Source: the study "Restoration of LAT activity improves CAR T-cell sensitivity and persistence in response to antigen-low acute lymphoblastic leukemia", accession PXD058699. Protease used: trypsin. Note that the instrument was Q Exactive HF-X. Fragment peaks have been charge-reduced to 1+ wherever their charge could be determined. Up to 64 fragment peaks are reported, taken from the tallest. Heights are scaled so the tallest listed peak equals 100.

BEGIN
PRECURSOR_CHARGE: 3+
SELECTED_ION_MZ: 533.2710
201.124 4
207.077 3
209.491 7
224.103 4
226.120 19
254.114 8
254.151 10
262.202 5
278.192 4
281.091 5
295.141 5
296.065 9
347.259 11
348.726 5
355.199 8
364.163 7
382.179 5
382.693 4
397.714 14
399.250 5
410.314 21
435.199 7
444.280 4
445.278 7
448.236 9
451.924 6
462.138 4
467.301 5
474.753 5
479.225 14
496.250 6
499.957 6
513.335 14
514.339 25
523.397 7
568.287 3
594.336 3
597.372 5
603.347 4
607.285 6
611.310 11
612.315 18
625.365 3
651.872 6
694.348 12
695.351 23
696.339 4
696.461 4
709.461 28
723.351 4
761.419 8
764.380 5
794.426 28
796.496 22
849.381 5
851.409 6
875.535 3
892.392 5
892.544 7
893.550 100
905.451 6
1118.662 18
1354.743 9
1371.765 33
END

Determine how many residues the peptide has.
15 residues long.

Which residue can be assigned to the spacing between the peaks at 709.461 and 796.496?
The interval measures 87.035 and matches serine (S), residue mass 87.032.

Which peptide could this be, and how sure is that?
AGS[Phospho]PSPQPSGELPR[Label:13C(6)]K[Label:2H(4)]
Assignment confidence: 99%

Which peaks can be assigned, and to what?
410.314 -> y3 | 523.397 -> y4 | 262.202 -> y4^2 | 709.461 -> y6 | 796.496 -> y7 | 893.550 -> y8 | 1118.662 -> y10 | 603.347 -> y11^2 | 651.872 -> y12^2 | 296.065 -> b3 | 875.535 -> y8-H2O | 594.336 -> y11-H2O^2 | 1371.765 -> y13-H3PO4 | 295.141 -> b4-H3PO4 | 382.179 -> b5-H3PO4 | 462.138 -> b5-H2O | 479.225 -> b6-H3PO4 | 607.285 -> b7-H3PO4 | 226.120 -> int. PQ